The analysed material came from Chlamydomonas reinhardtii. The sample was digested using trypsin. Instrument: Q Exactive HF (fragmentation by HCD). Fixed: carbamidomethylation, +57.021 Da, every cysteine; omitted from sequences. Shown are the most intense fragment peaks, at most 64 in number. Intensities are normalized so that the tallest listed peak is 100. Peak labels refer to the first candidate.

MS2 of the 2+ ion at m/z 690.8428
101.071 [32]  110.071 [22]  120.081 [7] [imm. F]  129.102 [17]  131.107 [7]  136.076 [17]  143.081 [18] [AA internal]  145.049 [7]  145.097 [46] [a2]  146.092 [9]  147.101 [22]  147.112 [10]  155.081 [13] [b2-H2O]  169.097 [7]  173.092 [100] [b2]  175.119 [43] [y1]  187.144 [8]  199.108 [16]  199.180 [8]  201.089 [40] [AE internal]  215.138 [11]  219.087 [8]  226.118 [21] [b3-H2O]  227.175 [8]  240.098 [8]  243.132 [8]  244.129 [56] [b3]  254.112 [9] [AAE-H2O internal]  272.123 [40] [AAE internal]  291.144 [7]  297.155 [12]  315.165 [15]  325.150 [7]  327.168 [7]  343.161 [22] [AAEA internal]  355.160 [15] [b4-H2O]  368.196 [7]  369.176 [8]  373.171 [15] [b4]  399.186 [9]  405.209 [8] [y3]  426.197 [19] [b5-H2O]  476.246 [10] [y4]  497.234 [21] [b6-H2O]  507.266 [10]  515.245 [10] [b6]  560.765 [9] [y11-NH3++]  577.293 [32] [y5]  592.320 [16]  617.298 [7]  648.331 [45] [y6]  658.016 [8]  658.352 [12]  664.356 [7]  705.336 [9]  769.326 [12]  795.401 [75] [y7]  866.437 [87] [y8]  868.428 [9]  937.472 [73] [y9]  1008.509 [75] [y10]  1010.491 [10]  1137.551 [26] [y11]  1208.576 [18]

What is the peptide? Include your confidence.
1. TAAEAAAFATATER (99%)

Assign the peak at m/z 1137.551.
Ion: y11. m/z: 1137.551. Corresponds to the last 11 residues (EAAAFATATER), charge 1+.